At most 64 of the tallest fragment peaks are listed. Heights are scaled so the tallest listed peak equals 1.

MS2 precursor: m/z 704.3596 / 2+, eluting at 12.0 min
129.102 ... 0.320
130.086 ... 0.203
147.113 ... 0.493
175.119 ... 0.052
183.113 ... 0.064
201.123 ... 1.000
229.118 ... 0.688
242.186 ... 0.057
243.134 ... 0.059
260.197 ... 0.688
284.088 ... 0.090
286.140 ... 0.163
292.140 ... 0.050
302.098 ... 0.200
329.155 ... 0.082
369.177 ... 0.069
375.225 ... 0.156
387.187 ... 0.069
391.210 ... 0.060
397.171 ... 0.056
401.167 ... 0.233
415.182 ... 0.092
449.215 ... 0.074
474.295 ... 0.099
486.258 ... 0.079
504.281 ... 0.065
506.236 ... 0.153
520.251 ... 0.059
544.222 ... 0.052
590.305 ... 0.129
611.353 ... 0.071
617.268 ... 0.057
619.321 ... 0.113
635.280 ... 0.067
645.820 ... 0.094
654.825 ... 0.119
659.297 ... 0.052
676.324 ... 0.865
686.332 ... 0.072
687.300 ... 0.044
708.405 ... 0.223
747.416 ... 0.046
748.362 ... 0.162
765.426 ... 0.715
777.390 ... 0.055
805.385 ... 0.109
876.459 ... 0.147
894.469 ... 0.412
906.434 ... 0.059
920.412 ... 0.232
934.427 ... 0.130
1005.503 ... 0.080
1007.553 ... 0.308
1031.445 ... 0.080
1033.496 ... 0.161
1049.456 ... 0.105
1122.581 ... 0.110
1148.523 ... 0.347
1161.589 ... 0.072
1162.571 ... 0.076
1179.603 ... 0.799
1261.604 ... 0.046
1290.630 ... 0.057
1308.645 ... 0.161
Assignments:
- y1 +K, 147.113
- y2 +I, 260.197
- y3 +D, 375.225
- y4 +V, 474.295
- y5 +H, 611.353
- y6 +P, 708.405
- y7 +G, 765.426
- y8 +E, 894.469
- y9 +L, 1007.553
- y9++, 504.281
- y10 +D, 1122.581
- y11 +G, 1179.603
- y11++, 590.305
- y12 +E, 1308.645
- y12++, 654.825
- b2 +VE, 229.118
- b3 +G, 286.140
- b4 +D, 401.167
- b9, 934.427
- b10 +V, 1033.496
- b11 +D, 1148.523
- b12 +I, 1261.604
- y1-H2O, 129.102
- y1-NH3, 130.086
- y2-H2O, 242.186
- y7-H2O, 747.416
- y8-H2O, 876.459
- y11-H2O, 1161.589
- y11-NH3, 1162.571
- y12-H2O, 1290.630
- y12-H2O++, 645.820
- a2, 201.123
- a9, 906.434
- a10, 1005.503
- internal LE, 243.134
- internal EGD-H2O, 284.088
- internal GPH, 292.140
- internal EGD, 302.098
- internal GPHV, 391.210
- internal EGDL, 415.182
- internal PHVD, 449.215
Candidate sequences:
1. VEGDLEGPHVDIK, probability 99%
PTMs: none
Formula: C61H98N16O22
Monoisotopic mass: 1406.7042 Da
Explained intensity: 77%
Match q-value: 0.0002
Stretches of unproven order: none

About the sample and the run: Sample conditions: strain: H9c2. Peptides were generated by digestion with trypsin. Fragmentation mode: HCD.